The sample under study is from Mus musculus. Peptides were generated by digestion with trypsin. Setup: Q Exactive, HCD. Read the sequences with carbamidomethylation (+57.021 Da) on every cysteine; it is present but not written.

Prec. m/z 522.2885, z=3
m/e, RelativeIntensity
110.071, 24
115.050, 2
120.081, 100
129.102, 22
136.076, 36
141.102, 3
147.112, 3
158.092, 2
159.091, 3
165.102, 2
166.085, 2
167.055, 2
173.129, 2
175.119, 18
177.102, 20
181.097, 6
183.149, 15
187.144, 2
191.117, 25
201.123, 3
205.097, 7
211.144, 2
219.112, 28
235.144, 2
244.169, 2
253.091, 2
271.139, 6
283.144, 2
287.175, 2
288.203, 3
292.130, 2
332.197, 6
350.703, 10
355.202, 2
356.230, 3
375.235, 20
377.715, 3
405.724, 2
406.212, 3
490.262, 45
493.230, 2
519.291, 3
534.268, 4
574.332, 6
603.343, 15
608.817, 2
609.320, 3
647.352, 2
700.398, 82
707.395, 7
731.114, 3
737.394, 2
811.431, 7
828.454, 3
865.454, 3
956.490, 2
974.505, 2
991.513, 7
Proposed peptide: FALK(+114.04)YQPIDSIR (prob. 99%)
Formula: C72H113N19O20; Theoretical neutral mass: 1563.8409 Da; Mass error: +1.8 ppm; Explained intensity: 77%; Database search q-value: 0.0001; Protein: Anoctamin-10 (Ano10, Q8BH79); Position in protein: 190-201; Taxon: Mus musculus; Precursor neutral mass: 1563.844 Da
Assigned peaks:
* 120.08 = imm(F)
* 136.08 = imm(Y)
* 158.09 = y1-NH3
* 173.13 = int. SI-CO
* 175.12 = y1
* 183.15 = int. PI-CO
* 191.12 = a2
* 201.12 = int. SI
* 211.14 = int. PI
* 219.11 = b2
* 288.20 = y2
* 292.13 = int. YQ
* 332.20 = b3
* 350.70 = y6(2+)
* 356.23 = int. LK(+114.04)
* 375.24 = y3
* 405.72 = y7-H2O(2+)
* 490.26 = y4
* 519.29 = int. LK(+114.04)Y
* 534.27 = int. K(+114.04)YQ
* 574.33 = b4
* 603.34 = y5
* 608.82 = y9-NH3(2+)
* 609.32 = y9-NH3(2+) M+1
* 647.35 = int. LK(+114.04)YQ
* 700.40 = y6
* 737.39 = b5
* 811.43 = y7-NH3
* 828.45 = y7
* 865.45 = b6
* 991.51 = y8